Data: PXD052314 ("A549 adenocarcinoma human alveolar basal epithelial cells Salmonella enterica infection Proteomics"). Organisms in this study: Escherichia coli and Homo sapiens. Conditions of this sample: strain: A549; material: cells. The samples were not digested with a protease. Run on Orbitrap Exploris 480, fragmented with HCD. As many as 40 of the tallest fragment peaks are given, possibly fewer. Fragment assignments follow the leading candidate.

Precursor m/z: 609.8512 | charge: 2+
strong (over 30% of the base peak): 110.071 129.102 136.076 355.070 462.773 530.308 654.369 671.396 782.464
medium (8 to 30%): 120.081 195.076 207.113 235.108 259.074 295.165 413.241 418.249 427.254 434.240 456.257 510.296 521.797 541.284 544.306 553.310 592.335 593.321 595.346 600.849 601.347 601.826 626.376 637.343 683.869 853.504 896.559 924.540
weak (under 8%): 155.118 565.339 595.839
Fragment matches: 295.165: y_2 +YL, 565.339: y_5 +KAA, 541.284: b_4, 654.369: b_5 +I, 782.464: b_6 +K, 853.504: b_7 +A, 427.254: b_7^2, 924.540: b_8 +A, 462.773: b_8^2, 544.306: b_9^2 +Y, 637.343: b_5-NH3, 418.249: b_7-H2O^2, 626.376: a_5, 600.849: p-H2O^2, 207.113: AY-CO internal, 235.108: AY internal, 434.240: KAAY internal, 136.076: imm(Y)
Call: QRQQIKAAYL - 99%
PTMs: none; Elemental formula: C54H91N17O15; Calculated monoisotopic mass: 1217.6881 Da; Precursor mass error: -0.2 ppm; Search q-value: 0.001; Organism: Homo sapiens